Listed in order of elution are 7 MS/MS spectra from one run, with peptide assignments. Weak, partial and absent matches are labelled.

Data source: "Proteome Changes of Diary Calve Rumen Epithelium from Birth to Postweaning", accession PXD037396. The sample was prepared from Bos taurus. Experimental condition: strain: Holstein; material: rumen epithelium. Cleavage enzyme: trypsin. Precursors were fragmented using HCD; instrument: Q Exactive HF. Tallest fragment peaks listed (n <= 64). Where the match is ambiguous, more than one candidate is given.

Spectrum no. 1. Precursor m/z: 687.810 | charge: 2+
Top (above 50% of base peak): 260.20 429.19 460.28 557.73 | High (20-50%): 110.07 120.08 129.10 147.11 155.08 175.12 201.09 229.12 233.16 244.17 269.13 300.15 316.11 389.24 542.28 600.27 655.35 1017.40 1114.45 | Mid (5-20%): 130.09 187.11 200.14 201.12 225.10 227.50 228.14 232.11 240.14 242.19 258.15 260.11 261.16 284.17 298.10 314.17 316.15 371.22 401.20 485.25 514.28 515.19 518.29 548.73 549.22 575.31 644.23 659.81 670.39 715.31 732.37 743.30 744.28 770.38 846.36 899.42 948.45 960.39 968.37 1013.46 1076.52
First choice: IFPGNMDN(deam)NSHK
Estimated probability: 95%
Next best: IFPGNMDNN(deam)SHK (confidence 5%)
The doubt is over which residue is modified.
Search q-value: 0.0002; Taxon: Bos taurus
Fragment annotation under the best match:
| m/z | ion |
|---|---|
| 110.07 | imm. H |
| 120.08 | imm. F |
| 129.10 | y1-H2O |
| 130.09 | y1-NH3 |
| 147.11 | y1 |
| 233.16 | a2 |
| 261.16 | b2 |
| 269.13 | int. PGN |
| 284.17 | y2 |
| 485.25 | y4 |
| 548.73 | y10-H2O(2+) |
| 549.22 | y10-NH3(2+) |
| 557.73 | y10(2+) |
| 600.27 | y5 |
| 715.31 | y6 |
| 846.36 | y7 |
| 960.39 | y8 |
| 1017.40 | y9 |
| 1114.45 | y10 |

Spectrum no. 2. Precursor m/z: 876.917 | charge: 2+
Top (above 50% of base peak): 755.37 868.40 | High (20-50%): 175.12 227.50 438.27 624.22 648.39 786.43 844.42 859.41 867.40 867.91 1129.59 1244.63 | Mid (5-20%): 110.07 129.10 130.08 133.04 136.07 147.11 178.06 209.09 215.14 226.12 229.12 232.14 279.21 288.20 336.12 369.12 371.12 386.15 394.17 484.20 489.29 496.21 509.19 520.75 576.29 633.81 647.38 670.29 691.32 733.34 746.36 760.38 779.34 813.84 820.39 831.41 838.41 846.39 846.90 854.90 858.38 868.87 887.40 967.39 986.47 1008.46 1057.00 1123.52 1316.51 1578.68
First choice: AGDKDDITEPAVC(cam)ALR + a sodium ion in place of a proton (+21.982 Da) (site open)
Estimated probability: 40%
Next best: none in contention
Fragment annotation:
| m/z | ion |
|---|---|
| 133.04 | imm. C(cam) |
| 175.12 | y1 |
| 288.20 | y2 |
| 394.17 | b4 |
| 484.20 | b9(2+) |
| 509.19 | b5 |
| 624.22 | b6 |
| 786.43 | y7 |
| 867.91 | precursor-H2O(2+) |
| 868.40 | precursor-NH3(2+) |
| 967.39 | b9 |
| 1129.59 | y10 |
| 1244.63 | y11 |

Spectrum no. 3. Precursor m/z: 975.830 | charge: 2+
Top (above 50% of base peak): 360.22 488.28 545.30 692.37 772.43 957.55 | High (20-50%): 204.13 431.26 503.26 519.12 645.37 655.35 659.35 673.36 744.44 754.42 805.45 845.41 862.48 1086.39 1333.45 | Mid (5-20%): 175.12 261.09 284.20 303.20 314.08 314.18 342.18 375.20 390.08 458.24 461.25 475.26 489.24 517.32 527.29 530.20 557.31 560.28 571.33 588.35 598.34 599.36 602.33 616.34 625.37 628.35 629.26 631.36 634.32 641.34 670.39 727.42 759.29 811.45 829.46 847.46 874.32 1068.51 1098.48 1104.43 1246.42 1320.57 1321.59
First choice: C(pyrocam)DMEVSC(cam)PDDYTC(cam)C(cam)R
Estimated probability: 35%
Next best: none in contention
Fragment annotation:
| m/z | ion |
|---|---|
| 175.12 | y1 |
| 390.08 | b3 |
| 519.12 | b4 |
| 759.29 | y5 |
| 874.32 | y6 |
| 1086.39 | y8 |
| 1246.42 | y9 |
| 1333.45 | y10 |

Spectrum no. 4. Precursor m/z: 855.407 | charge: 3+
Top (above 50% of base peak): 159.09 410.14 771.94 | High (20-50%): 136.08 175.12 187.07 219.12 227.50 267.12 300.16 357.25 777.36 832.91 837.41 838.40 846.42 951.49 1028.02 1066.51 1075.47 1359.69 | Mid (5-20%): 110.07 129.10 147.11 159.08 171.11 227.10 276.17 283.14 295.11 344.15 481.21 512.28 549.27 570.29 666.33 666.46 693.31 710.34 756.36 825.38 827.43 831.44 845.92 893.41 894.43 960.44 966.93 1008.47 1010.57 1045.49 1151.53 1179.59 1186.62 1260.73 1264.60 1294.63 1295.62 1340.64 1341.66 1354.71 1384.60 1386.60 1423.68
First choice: YMDVPENNQLGYEAGSVALHVEK as its M+1 isotope
Estimated probability: 80%
Next best: none in contention
Fragment annotation:
| m/z | ion |
|---|---|
| 110.07 | imm. H |
| 129.10 | y1-H2O |
| 136.08 | imm. Y |
| 147.11 | y1 |
| 267.12 | a2 |
| 295.11 | b2 |
| 410.14 | b3 |
| 512.28 | y4 |
| 1010.57 | y10 |
| 1028.02 | y19(2+) |
| 1341.66 | y13-H2O |
| 1359.69 | y13 |

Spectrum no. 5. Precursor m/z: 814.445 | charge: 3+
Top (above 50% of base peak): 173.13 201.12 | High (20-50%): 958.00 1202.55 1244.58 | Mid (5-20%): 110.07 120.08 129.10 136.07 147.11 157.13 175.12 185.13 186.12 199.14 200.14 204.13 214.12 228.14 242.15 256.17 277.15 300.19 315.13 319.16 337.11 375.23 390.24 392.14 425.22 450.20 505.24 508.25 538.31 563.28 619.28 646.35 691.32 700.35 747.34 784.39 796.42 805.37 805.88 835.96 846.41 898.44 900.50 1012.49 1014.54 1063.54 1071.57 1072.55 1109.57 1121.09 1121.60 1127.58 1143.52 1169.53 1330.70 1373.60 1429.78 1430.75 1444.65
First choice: KVKSIVNLDEGALVQVQNWDGK as its M+1 isotope
Estimated probability: 80%
Next best: none in contention
Fragment annotation:
| m/z | ion |
|---|---|
| 129.10 | y1-H2O |
| 147.11 | y1 |
| 186.12 | y2-H2O |
| 204.13 | y2 |
| 319.16 | y3 |
| 505.24 | y4 |
| 619.28 | y5 |
| 747.34 | y6 |
| 846.41 | y7 |

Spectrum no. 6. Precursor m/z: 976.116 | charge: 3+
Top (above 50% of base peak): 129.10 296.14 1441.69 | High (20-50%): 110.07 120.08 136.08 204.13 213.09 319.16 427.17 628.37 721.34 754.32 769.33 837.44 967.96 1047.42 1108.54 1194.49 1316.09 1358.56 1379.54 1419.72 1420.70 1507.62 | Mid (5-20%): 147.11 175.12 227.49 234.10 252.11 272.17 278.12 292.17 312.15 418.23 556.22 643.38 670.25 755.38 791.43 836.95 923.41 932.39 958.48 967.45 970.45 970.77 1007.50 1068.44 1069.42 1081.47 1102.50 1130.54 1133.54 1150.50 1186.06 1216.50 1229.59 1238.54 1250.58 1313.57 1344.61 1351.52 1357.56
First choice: GTHMENVYDFYKPDVTSEYPLVDGK + a sodium ion in place of a proton (+21.982 Da) (site open)
Estimated probability: 90%
Next best: none in contention
Taxon: Bos taurus
Fragment annotation:
| m/z | ion |
|---|---|
| 110.07 | imm. H |
| 120.08 | imm. F |
| 129.10 | y1-H2O |
| 136.08 | imm. Y |
| 147.11 | y1 |
| 204.13 | y2 |
| 278.12 | b3-H2O |
| 292.17 | int. YK |
| 296.14 | b3 |
| 319.16 | y3 |
| 418.23 | y4 |
| 427.17 | b4 |
| 556.22 | b5 |
| 628.37 | y6 |
| 670.25 | b6 |
| 721.34 | y13(2+) |
| 769.33 | b7 |
| 791.43 | y7 |
| 923.41 | y23(3+) |
| 932.39 | b8 |
| 970.45 | precursor-NH3(3+) |
| 1007.50 | y9 |
| 1047.42 | b9 |
| 1068.44 | b18(2+) |
| 1108.54 | y10 |
| 1186.06 | y20(2+) |
| 1194.49 | b10 |
| 1250.58 | y21(2+) |
| 1316.09 | y22(2+) |
| 1344.61 | y12 |
| 1357.56 | b11 |
| 1358.56 | b11 iso1 |
| 1441.69 | y13 |

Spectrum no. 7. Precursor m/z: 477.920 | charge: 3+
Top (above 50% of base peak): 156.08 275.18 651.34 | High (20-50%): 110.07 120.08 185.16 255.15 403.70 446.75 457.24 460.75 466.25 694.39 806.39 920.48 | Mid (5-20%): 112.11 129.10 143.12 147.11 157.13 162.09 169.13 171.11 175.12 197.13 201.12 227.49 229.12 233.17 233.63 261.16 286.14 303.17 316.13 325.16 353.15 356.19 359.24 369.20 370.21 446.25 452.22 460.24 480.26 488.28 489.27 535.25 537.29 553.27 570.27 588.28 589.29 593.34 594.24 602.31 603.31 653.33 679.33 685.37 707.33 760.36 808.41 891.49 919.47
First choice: unknown